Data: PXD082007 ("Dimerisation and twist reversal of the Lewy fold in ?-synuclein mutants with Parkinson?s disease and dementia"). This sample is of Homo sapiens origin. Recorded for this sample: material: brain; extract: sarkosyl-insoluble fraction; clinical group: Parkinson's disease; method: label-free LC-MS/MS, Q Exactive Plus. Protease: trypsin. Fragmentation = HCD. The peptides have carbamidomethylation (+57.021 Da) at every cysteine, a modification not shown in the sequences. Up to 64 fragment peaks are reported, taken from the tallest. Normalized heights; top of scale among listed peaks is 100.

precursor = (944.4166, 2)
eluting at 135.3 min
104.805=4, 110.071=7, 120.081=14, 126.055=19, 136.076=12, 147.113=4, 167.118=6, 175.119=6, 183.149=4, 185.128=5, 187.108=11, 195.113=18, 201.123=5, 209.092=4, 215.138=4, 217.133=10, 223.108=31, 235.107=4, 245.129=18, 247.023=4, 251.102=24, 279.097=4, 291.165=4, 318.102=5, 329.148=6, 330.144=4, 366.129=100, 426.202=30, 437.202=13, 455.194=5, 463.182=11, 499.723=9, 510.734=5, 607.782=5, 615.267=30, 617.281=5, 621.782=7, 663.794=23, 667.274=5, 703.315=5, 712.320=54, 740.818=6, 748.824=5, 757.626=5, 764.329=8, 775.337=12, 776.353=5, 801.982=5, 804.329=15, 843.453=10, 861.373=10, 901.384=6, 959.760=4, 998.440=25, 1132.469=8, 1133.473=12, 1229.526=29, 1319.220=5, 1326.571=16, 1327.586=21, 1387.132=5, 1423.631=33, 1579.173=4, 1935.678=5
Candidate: SYDVPPPPMEPDHPFY
Certainty: confident, 99%
Precursor mass error: +0.1 ppm; Cleavage: one end was not made by the enzyme
Interpreted peaks:
- imm H, 110.071
- imm F, 120.081
- imm Y, 136.076
- int(PP-CO), 167.118
- int(PP), 195.113
- int(PF-CO), 217.133
- a(2)+, 223.108
- int(PF), 245.129
- b(2)+, 251.102
- int(YD), 279.097
- y(2)+, 329.148
- b(3)+, 366.129
- y(3)+, 426.202
- int(PPME), 455.194
- y(10)++, 615.267
- y(11)++, 663.794
- int(PPMEPD), 667.274
- y(12)-H2O++, 703.315
- y(12)++, 712.320
- y(6)+, 775.337
- y(9)+, 1132.469
- y(10)+, 1229.526
- y(11)+, 1326.571
- y(11)+ M+1, 1327.586
- y(12)+, 1423.631